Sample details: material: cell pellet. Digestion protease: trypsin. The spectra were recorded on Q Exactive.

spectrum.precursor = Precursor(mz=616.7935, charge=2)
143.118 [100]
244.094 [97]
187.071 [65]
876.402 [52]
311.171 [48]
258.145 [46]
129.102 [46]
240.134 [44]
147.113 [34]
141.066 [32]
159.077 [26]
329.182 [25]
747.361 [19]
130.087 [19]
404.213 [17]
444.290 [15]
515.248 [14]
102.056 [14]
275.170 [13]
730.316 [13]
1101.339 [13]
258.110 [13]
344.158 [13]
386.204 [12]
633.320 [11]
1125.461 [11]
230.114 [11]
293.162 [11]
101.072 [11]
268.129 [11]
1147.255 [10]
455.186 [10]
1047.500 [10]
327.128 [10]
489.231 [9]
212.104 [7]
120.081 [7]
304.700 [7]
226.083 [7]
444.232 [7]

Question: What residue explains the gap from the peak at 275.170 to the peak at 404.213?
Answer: The observed gap, 129.043, agrees with the residue mass of glutamate (E), 129.043.

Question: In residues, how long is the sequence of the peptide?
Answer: 11 residues long.

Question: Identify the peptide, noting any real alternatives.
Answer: ADGIENTQEQK - very high

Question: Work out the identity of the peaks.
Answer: 244.09 [b_3], 187.07 [b_2], 876.40 [y_7], 258.15 [y_2-NH3], 129.10 [y_1-H2O], 147.11 [y_1], 159.08 [a_2], 747.36 [y_6], 130.09 [y_1-NH3], 404.21 [y_3], 515.25 [y_4-NH3], 102.06 [immonium E], 275.17 [y_2], 258.11 [internal QE], 344.16 [internal NTQ], 386.20 [y_3-H2O], 633.32 [y_5], 230.11 [internal TQ], 101.07 [immonium Q], 212.10 [internal TQ-H2O], 226.08 [b_3-H2O]

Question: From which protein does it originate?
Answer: Translation initiation factor IF-2 (infB, A0AA87TFZ0, Treponema medium), residues 2 to 12.

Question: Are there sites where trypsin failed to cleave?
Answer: None present.

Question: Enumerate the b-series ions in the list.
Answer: b2 and b3.